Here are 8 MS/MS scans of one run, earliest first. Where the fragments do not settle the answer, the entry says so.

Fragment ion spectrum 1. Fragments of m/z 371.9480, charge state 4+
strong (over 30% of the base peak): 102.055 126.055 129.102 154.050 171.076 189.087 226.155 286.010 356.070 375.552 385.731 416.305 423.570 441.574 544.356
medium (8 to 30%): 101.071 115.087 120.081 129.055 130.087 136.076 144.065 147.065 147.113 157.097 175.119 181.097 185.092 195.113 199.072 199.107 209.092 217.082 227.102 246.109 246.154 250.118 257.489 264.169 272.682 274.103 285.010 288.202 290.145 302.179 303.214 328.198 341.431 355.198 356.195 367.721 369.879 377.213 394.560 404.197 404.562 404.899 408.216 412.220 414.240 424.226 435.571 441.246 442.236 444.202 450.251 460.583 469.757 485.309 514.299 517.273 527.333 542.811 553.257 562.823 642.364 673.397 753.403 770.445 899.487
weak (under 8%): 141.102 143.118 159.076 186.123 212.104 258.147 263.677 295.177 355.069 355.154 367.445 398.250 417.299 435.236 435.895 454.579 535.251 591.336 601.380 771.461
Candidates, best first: {"SE(cam)SPKEPEQLRK": "30%", "(cam)-SESPKEPEQLRK": "20%", "SESPK(cam)EPEQLRK": "10%"}
The doubt is over which residue is modified.
Observed mass: 1483.763 Da
What each peak is under the best match:
101.07  Imm-Q
102.06  Imm-E
129.10  y1-H2O
130.09  y1-NH3
147.11  y1
246.11  a2
257.49  y6+++
264.17  y4-NH3++
272.68  y4++
274.10  b2
303.21  y2
328.20  y5-H2O++
355.20  PKE internal
367.45  precursor-H2O++++
375.55  y9+++
377.21  y6-NH3++
385.73  y6++
398.25  QLR internal
404.56  y10+++
404.90  y10+++ 13C
441.25  y7-H2O++
450.25  y7++
514.30  y8++
527.33  y4-NH3
544.36  y4
562.82  y9++
673.40  y5
770.45  y6
899.49  y7

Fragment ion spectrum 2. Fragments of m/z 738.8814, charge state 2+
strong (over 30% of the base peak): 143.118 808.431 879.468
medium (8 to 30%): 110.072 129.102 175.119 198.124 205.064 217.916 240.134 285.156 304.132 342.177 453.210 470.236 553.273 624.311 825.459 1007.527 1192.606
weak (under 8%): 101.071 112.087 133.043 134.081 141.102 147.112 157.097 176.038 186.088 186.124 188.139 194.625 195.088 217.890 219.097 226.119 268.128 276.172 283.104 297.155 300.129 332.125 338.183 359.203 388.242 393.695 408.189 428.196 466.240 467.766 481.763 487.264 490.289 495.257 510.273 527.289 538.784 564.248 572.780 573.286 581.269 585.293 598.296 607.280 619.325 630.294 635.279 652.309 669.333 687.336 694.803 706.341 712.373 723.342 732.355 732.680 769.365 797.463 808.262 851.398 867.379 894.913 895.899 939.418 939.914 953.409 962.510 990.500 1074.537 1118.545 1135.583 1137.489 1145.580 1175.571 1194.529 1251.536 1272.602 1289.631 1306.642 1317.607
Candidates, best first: {"(cam)-LNGQQAALASQYR": "65%"}
Observed mass: 1475.748 Da
What each peak is:
101.07  Imm-Q
112.09  Imm-R-NH3
143.12  a1
175.12  y1
186.09  GQ internal
268.13  b2-NH3
285.16  b2
300.13  NGQ internal
338.18  y2
342.18  b3
453.21  b4-NH3
466.24  y3
470.24  b4
495.26  y9-H2O++
553.27  y4
581.27  b5-NH3
598.30  b5
607.28  y5-NH3
624.31  y5
652.31  b6-NH3
669.33  b6
723.34  b7-NH3
808.43  y7
879.47  y8
990.50  y9-NH3
1007.53  y9
1135.58  y10
1175.57  y11-NH3
1192.61  y11
1289.63  y12-NH3
1306.64  y12

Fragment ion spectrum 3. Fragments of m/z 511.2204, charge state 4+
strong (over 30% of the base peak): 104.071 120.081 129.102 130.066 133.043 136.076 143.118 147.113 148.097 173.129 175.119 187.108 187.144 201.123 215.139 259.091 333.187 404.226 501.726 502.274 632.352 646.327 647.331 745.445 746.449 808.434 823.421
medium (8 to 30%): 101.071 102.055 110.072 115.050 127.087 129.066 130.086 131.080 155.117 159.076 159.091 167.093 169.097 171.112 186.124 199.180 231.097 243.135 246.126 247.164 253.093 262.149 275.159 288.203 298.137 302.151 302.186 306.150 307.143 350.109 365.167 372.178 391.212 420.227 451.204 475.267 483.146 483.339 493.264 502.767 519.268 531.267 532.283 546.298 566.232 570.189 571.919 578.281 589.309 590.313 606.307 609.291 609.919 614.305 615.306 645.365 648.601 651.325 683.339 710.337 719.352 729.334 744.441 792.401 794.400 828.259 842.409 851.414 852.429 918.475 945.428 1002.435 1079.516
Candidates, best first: {"VDDHDSEEIC(cam)LDH(cam)LC(cam)K": "40%"}
Observed mass: 2040.852 Da
What each peak is:
102.06  Imm-E
110.07  Imm-H
129.10  y1-H2O
130.09  y1-NH3
133.04  Imm-C(cam)
147.11  y1
187.11  a2
307.14  y2
365.17  y5++
420.23  y3
501.73  y7++
609.92  y14+++
614.31  y4
729.33  y5
842.41  y6
1002.44  y7

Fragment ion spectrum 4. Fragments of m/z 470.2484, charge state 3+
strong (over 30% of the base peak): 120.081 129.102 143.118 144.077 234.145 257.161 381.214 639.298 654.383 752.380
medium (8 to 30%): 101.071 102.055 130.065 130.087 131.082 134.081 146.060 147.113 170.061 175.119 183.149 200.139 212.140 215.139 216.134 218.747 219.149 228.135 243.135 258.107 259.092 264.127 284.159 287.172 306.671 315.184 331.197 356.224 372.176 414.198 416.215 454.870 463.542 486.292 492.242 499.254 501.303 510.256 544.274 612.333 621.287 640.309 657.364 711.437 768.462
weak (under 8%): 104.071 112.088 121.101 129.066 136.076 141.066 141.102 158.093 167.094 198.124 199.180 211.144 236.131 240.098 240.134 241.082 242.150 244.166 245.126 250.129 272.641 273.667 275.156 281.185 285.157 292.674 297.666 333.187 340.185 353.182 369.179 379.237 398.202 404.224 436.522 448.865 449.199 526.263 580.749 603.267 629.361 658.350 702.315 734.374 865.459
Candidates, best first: {"(cam)-TKEQILEEFSK": "55%", "TKE(cam)QILEEFSK": "15%", "TK(cam)EQILEEFSK": "5%"}
The doubt is over which residue is modified.
Observed mass: 1407.723 Da
What each peak is under the best match:
101.07  Imm-Q
102.06  Imm-E
120.08  Imm-F
129.10  y1-H2O
130.09  y1-NH3
131.08  a1
147.11  y1
216.13  y2-H2O
234.15  y2
264.13  b4-NH3++
272.64  b4++
287.17  b2
372.18  LEE internal
381.21  y3
398.20  b3-H2O
416.22  b3
492.24  y4-H2O
510.26  y4
526.26  b4-H2O
544.27  b4
621.29  y5-H2O
629.36  a5
639.30  y5
657.36  b5
734.37  y6-H2O
752.38  y6
865.46  y7

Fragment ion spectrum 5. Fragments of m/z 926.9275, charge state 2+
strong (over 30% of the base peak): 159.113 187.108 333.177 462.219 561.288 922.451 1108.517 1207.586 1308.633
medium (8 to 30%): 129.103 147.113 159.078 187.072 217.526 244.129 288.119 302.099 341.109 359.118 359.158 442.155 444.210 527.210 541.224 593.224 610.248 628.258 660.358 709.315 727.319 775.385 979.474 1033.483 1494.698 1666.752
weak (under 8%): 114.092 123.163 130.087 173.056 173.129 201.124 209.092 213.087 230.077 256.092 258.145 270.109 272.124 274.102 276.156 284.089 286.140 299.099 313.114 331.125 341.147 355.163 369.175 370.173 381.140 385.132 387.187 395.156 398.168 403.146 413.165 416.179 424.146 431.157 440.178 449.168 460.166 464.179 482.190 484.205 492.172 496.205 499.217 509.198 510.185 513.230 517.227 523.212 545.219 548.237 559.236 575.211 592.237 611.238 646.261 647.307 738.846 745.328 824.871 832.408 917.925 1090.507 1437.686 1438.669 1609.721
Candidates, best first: {"SVGDGETVE(cam)FDVVEGEK": "75%"}
Observed mass: 1851.840 Da
What each peak is:
129.10  y1-H2O
130.09  y1-NH3
147.11  y1
159.08  GE-CO internal
159.11  a2
173.06  GD internal
173.13  TV-CO internal
187.07  GE internal
187.11  b2
201.12  TV internal
230.08  GDG internal
244.13  b3
258.15  y2-H2O
270.11  GET-H2O internal
272.12  VGD internal
276.16  y2
284.09  DGE-H2O internal
286.14  VE(cam) internal
288.12  GET internal
302.10  DGE internal
333.18  y3
341.15  b4-H2O
359.12  GDGE internal
359.16  b4
369.18  TVE(cam)-H2O internal
387.19  TVE(cam) internal
398.17  b5-H2O
403.15  DGET internal
416.18  b5
431.16  E(cam)FD-H2O internal
444.21  y4-H2O
449.17  E(cam)FD internal
462.22  y4
517.23  a6
527.21  b6-H2O
545.22  b6
548.24  VE(cam)FD internal
561.29  y5
628.26  b7-H2O
660.36  y6
727.32  b8-H2O
738.85  y13-H2O++
775.39  y7
824.87  y15-H2O++
917.93  precursor-H2O++
922.45  y8
1090.51  y9-H2O
1108.52  y9
1207.59  y10
1308.63  y11
1437.69  y12
1494.70  y13
1609.72  y14
1666.75  y15

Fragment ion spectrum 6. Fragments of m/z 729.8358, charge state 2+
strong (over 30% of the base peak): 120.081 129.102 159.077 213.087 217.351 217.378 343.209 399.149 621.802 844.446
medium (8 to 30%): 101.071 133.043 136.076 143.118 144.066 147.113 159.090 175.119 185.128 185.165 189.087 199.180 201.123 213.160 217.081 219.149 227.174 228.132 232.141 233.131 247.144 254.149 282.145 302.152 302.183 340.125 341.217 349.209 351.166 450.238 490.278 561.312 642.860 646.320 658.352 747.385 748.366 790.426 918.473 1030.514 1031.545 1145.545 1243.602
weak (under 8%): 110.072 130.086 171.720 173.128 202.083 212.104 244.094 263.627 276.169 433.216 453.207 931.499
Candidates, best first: {"DTPDE(cam)PWAFPAR": "75%"}
Observed mass: 1457.657 Da
What each peak is:
120.08  Imm-F
159.09  Imm-W
175.12  y1
189.09  a2
217.08  b2
343.21  y3
399.15  PDE(cam) internal
490.28  y4
561.31  y5
621.80  y10++
747.39  y6
844.45  y7
1030.51  y8
1145.55  y9

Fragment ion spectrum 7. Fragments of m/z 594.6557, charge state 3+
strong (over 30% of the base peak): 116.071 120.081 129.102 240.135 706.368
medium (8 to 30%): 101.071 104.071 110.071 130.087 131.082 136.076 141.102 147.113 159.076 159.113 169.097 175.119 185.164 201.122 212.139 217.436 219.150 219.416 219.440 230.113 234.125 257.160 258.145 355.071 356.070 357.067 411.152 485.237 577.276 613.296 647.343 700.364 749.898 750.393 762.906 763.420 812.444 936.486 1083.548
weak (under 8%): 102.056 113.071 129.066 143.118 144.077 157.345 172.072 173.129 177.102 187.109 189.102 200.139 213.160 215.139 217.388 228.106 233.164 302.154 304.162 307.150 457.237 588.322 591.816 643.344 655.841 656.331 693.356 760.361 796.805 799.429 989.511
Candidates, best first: {"ASVITQVFHVPLE(cam)ER": "65%", "ASVITQVFHVPLEE(cam)R": "5%"}
The doubt is over which residue is modified.
Observed mass: 1780.945 Da
What each peak is under the best match:
101.07  Imm-Q
102.06  Imm-E
110.07  Imm-H
120.08  Imm-F
131.08  a2
159.08  b2
175.12  y1
240.14  b3-H2O
258.15  b3
302.15  y4++
304.16  y2
591.82  y9++
655.84  y10++
700.36  y5
706.37  y11++
762.91  y12++
799.43  y6
812.44  y13++
936.49  y7
1083.55  y8

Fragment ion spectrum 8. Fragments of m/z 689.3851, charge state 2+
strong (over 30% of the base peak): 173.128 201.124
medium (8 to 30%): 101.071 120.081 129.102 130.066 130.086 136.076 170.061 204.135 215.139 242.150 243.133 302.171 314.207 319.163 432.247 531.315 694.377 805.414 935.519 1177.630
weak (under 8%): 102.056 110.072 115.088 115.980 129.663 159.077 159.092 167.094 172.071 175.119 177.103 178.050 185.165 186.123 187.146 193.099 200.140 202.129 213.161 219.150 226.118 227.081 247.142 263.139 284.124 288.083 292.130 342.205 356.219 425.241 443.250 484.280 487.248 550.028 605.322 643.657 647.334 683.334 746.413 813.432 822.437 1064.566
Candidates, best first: {"TVLELQYVLD(cam)K": "70%"}
Observed mass: 1376.756 Da
What each peak is:
101.07  Imm-Q
102.06  Imm-E
129.10  y1-H2O
130.09  y1-NH3
136.08  Imm-Y
173.13  a2
185.17  VL-CO internal
201.12  b2
202.13  b2 13C
213.16  VL internal
215.14  LE-CO internal
242.15  LQ internal
243.13  LE internal
263.14  YV internal
292.13  QY internal
314.21  b3
319.16  y2
342.21  VLE internal
356.22  LEL internal
425.24  b4-H2O
432.25  y3
443.25  b4
484.28  LELQ internal
531.32  y4
694.38  y5
805.41  y6-NH3
822.44  y6
935.52  y7
1064.57  y8

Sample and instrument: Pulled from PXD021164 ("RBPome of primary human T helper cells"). Sampled organism(s): Homo sapiens. Sample conditions: material: CD4+ T helper cells (TH0 culture); treatment: UV crosslinking; extract: oligo-dT RNA interactome capture eluate, RNase treated. enzyme=trypsin. Setup: Q Exactive HF, HCD.